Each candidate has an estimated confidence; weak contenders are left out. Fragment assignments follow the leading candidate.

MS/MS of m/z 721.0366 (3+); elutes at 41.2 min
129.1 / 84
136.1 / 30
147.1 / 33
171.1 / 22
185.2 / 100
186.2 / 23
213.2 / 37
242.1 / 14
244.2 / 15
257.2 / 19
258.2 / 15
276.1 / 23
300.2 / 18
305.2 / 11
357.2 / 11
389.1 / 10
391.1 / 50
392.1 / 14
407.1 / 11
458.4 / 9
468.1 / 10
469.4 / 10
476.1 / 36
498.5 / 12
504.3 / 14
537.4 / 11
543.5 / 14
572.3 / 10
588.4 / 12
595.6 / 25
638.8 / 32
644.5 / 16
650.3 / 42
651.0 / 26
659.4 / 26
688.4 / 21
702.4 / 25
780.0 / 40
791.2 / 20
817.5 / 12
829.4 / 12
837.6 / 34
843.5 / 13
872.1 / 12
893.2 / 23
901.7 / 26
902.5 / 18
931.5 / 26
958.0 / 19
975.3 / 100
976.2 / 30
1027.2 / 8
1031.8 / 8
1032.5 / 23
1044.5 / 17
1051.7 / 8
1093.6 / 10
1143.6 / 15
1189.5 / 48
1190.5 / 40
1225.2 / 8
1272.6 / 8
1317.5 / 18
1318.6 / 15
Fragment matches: 185.2: a(2), 975.3: y(17) 2+, 129.1: y(1)-H2O, 1189.5: y(11), 650.3: y(17) 3+ or y(12)-H2O 2+, 1190.5: y(11) M+1, 780.0: y(14) 2+, 213.2: b(2), 476.1: y(5), 837.6: y(15) 2+, 147.1: y(1), 638.8: b(17) 3+, 659.4: y(12) 2+, 901.7: y(16) 2+, 595.6: y(11) 2+, 688.4: a(6) or y(18) 3+, 791.2: y(7), 1317.5: y(12), 1318.6: y(12) M+1, 843.5: b(14) 2+, 872.1: b(15) 2+, 305.2: y(3), 1031.8: y(18) 2+, 1051.7: b(9)-H2O
Candidate peptides:
1) VIFQDIKKPDADEWGNGTK	near certain, 99%
PTMs: none
Precursor mass error: +1.3 ppm
Explained intensity: 55%
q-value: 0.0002
Protein: Ferritin (MGC53066, Q7ZWW3)
Position in protein: 79-97
Taxon: Xenopus laevis

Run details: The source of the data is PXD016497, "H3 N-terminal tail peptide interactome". This sample is of Xenopus laevis origin. Sample conditions: material: egg extract; extract: biotinylated H3.3 N-terminal tail peptide pull-down, streptavidin beads. The proteins were cleaved with trypsin. The peptide ions were fragmented by HCD; the mass spectrometer was Orbitrap Fusion. Fragments were measured at unit resolution, so match them within 0.5 m/z.